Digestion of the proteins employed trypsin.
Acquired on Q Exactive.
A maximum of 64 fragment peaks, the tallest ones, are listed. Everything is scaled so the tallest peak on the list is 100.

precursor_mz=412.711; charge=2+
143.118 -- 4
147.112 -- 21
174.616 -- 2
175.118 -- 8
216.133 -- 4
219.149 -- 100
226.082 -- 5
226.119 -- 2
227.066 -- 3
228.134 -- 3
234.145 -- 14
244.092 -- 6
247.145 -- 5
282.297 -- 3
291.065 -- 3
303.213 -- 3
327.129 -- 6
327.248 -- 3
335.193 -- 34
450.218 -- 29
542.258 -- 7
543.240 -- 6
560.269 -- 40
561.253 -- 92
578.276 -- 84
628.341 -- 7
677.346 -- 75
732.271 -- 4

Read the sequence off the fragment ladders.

The precursor, m/z 412.711 with charge state 2+, has neutral mass 823.407 Da.

Take water plus a proton (19.018) as the start and read the y series from the C-terminus:
y1 147.112: +128.094 = K
y2 234.145: +87.033 = S
y3 335.193: +101.048 = T
y4 450.218: +115.025 = D
y5 578.276: +128.058 = Q
y6 677.346: +99.070 = V
Difference between MH+ and the last y ion: 147.07 = F

The match is FVQDTSK (calculated mass 823.408 Da).

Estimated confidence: near certain
Labelled peaks: 147.112 -> y1, 234.145 -> y2, 335.193 -> y3, 450.218 -> y4, 578.276 -> y5, 677.346 -> y6, 247.145 -> b2, 216.133 -> y2-18, 560.269 -> y5-18, 561.253 -> y5-17, 219.149 -> a2, 228.134 -> internal VQ, 244.092 -> internal QD